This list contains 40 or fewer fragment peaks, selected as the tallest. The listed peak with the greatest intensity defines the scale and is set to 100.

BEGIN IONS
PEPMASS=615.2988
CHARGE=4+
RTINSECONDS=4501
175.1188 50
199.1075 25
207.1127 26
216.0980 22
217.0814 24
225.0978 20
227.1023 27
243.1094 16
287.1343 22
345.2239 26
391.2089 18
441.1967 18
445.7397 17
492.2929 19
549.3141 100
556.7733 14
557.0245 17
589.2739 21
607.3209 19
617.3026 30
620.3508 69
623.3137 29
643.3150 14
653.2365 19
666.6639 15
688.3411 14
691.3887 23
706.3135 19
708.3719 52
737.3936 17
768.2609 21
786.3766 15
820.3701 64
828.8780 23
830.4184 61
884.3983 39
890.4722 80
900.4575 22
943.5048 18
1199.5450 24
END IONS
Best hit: RYAPEASAESHPDLDQAAGFAVR
How sure: secure
Other contenders: none
PTMs: none
Chemical formula: C106H160N32O36
Calculated mass: 2457.1673 Da
Precursor error: -0.5 ppm
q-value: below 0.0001
Protein match: Lysine--tRNA ligase (lysS, Q5LW87)
Assignments:
ion	m/z
y1+	175.1188
int. PE-CO	199.1075
int. ES	217.0814
int. SH	225.0978
int. PE	227.1023
y3+	345.2239
b3+	391.2089
int. PDLD	441.1967
y4+	492.2929
y5+	549.3141
b5+	617.3026
y6+	620.3508
b6+	688.3411
y7+	691.3887
b13++	706.3135
b15++	820.3701
b16++	884.3983
b11+	1199.5450

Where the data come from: The study's record names Alteromonas macleodii and Ruegeria pomeroyi DSS-3. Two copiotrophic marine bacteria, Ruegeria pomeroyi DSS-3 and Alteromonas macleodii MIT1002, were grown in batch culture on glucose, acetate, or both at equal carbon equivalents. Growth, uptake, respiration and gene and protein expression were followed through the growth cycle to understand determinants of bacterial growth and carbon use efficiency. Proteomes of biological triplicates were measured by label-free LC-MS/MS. For digestion, trypsin was used. Measurements were performed with Orbitrap Fusion as the instrument.